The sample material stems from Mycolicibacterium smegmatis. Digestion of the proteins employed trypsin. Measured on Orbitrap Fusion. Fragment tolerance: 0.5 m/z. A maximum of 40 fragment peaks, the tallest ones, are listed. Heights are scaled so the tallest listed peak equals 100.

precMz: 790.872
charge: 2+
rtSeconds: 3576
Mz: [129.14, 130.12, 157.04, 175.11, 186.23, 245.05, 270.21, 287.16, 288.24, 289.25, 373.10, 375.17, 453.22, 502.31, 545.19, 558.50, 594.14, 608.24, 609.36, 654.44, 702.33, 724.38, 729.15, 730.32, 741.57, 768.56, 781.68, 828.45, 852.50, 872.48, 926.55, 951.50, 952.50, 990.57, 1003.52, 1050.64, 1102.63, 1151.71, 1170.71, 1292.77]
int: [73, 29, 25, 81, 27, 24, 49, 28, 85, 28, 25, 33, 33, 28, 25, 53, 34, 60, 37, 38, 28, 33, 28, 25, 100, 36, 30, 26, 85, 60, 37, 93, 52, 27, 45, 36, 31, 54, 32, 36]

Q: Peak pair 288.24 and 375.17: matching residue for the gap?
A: Observed 86.93, residue mass 87.03, matched to serine (S).

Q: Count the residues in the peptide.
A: A total of 14 residues.

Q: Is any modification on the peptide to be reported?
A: Modified: yes (carbamidomethylation on C4).

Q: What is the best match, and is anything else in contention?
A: GPDC[Carbamidomethyl]TVVQDAYSLR (99%)

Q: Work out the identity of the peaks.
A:
* 175.11 = y1
* 288.24 = y2
* 375.17 = y3
* 724.38 = y6
* 852.50 = y7
* 951.50 = y8
* 1050.64 = y9
* 1151.71 = y10
* 729.15 = b7
* 157.04 = y1-H2O
* 270.21 = b3 or y2-H2O
* 781.68 = precursor-H2O++
* 952.50 = y8 iso1

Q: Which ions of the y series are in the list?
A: y1, y2, y3, y6, y7, y8, y9 and y10.

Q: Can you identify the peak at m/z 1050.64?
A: Peak at m/z 1050.64, assigned y9: the last 9 residues (VVQDAYSLR), charge 1+.

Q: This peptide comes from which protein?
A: Histidine ammonia-lyase (hutH, A0QRN7), residues 275 to 288.

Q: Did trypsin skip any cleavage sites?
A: Zero missed sites.